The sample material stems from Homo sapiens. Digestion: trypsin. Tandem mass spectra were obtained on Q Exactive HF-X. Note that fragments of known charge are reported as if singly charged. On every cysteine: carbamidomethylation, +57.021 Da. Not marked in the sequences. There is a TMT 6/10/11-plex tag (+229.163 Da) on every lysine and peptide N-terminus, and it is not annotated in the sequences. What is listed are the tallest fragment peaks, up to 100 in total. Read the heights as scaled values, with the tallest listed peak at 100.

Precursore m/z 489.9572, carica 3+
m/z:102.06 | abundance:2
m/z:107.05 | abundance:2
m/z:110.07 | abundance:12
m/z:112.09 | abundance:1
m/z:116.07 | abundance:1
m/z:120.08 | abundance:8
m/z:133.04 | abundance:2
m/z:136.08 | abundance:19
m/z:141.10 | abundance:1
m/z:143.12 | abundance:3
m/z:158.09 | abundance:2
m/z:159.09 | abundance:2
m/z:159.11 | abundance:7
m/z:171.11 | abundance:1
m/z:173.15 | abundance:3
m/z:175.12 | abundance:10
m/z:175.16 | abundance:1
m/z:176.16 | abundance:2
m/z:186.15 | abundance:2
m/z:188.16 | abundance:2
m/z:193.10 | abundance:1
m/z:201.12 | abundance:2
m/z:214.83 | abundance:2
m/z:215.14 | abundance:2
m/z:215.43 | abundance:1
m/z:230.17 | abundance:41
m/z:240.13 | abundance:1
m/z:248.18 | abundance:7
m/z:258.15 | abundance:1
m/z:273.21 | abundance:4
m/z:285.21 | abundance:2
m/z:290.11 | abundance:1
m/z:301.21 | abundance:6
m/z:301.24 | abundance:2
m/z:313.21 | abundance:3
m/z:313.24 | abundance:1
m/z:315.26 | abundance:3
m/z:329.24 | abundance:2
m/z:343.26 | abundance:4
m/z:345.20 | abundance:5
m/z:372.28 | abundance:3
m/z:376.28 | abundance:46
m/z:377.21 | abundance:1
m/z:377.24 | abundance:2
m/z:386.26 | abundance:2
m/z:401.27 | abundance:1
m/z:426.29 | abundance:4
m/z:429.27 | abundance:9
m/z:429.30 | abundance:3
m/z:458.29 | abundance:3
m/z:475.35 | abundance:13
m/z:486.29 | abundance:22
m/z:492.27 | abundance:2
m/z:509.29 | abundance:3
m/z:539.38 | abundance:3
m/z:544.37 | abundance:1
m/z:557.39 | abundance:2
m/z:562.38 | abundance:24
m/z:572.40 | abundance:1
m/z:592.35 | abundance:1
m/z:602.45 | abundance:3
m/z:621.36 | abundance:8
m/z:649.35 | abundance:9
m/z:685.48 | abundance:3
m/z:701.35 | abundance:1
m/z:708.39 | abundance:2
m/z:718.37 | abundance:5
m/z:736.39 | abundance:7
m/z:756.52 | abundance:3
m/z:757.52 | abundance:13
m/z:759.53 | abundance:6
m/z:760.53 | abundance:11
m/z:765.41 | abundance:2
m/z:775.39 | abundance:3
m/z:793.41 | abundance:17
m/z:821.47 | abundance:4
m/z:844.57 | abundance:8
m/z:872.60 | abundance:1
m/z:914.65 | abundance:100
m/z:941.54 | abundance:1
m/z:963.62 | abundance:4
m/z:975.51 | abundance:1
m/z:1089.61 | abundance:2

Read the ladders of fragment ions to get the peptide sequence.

The precursor ion (m/z 489.9572, charge 3+) has a neutral mass of 1466.850 Da.

With water plus a proton (19.018) as the starting point, the y ladder from the C-terminus reads:
y1 376.28: +357.26 = K(+229.16)
y2 475.35: +99.07 = V
y3 562.38: +87.03 = S
From the last y ion to the whole peptide (MH+): 905.48 = a stretch that the mass alone does not identify

With a proton (1.007) as the starting point, the b ladder from the N-terminus reads:
b1 301.21: +300.20 = A with the terminal +229.16
b2 429.27: +128.06 = Q
b3 486.29: +57.02 = G
b4 649.35: +163.06 = Y
b5 736.39: +87.04 = S
b6 793.41: +57.02 = G

From b 793.41, y 562.38 and the neutral mass: 113.07 = L/I

Answer: the peptide is AQGYSGLSVK, with calculated mass 1466.850 Da. The mass differences alone cannot distinguish L from I.

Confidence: 0.99
Peak assignments: 376.28 y1, 475.35 y2, 562.38 y3, 301.21 b1, 429.27 b2, 486.29 b3, 649.35 b4, 736.39 b5, 793.41 b6, 544.37 y3-H2O, 718.37 b5-H2O, 775.39 b6-H2O, 975.51 b8-H2O, 273.21 a1, 401.27 a2, 458.29 a3, 621.36 a4, 708.39 a5, 765.41 a6, 240.13 internal-SGL-H2O, 258.15 internal-SGL, 136.08 immonium Y, 230.17 intact tag